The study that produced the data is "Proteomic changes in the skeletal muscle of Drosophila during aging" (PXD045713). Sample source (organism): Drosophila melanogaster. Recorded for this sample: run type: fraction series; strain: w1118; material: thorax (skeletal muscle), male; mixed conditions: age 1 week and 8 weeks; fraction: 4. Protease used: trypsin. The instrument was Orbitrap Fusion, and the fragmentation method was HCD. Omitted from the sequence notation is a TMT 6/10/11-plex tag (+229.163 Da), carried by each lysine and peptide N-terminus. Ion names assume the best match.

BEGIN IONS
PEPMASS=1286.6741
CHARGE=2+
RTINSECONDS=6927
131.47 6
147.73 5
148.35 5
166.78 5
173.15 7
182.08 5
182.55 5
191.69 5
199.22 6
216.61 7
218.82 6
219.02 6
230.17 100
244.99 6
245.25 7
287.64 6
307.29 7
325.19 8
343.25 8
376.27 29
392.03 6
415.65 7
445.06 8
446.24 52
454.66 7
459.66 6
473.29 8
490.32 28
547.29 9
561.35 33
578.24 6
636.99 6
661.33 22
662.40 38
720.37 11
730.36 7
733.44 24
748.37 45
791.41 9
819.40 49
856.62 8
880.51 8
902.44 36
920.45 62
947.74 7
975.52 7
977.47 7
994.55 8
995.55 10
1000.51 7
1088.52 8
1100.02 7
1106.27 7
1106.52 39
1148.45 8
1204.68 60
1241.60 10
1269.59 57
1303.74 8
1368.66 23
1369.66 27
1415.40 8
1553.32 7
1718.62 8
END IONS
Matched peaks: y1 376.27, y2 490.32, y3 561.35, y4 662.40, y5 733.44, y6 880.51, y7 994.55, y9 1204.68, y10 1303.74, b2 446.24, b3 547.29, b4 661.33, b5 748.37, b6 819.40, b7 920.45, b8 1106.52, b9 1269.59, b10 1368.66, y2-NH3 473.29, b5-H2O 730.36, b7-H2O 902.44, b8-H2O 1088.52, a5 720.37, a6 791.41, a9 1241.60, int. PLN 325.19, whole tag 230.17, y7 isotope 995.55, b10 isotope 1369.66
Peptide: TDTNSATWYVPLNFATANK
Estimated confidence: 0.99
Alternative assignments: none
Modifications: only the fixed ones; Formula: C111[13C]8H180N26[15N]2O35; Monoisotopic mass: 2571.3375 Da; Precursor error: -1.5 ppm; Matched intensity: 78%; Taxon: Drosophila melanogaster; Order not shown by the fragments: T1-D2, P11-L12